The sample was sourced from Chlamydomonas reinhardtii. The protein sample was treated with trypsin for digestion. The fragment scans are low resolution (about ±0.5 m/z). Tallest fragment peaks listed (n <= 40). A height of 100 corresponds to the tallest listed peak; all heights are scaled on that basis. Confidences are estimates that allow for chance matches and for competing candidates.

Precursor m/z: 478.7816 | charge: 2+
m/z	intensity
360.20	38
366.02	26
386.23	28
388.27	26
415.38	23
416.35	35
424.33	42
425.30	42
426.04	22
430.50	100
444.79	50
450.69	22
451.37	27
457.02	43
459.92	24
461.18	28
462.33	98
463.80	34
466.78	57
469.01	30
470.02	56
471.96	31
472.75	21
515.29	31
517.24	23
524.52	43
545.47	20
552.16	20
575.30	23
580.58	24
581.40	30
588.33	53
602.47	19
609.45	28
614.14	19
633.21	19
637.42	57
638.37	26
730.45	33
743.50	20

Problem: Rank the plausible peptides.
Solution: GREVVALGR
Reliability: 0.99

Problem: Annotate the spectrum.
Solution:
* 470.02 = precursor-18^2+
* 416.35 = y4
* 515.29 = y5
* 743.50 = y7